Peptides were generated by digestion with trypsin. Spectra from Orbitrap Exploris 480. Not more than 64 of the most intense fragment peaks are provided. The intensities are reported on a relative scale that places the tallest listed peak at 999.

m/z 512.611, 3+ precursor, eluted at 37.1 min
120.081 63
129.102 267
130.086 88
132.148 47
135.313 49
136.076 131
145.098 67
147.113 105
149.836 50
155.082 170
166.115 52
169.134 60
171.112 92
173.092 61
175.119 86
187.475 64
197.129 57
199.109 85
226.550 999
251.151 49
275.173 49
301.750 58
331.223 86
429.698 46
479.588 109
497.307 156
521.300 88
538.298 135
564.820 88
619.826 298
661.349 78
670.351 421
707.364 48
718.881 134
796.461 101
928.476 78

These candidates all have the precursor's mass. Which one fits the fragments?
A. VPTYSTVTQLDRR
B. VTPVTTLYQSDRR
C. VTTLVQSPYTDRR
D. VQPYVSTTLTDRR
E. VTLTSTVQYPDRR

A
Matched b and y fragment ions: 8 for A, 6 for B, 4 for C, 4 for D and 4 for E.

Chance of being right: 0.99
Labelled peaks:
136.08 imm. Y
166.12 y(2)++
169.13 a(2)
175.12 y(1)
197.13 b(2)
331.22 y(2)
479.59 y(12)+++
538.30 y(9)++
619.83 y(10)++
661.35 y(11)-H2O++
670.35 y(11)++
718.88 y(12)++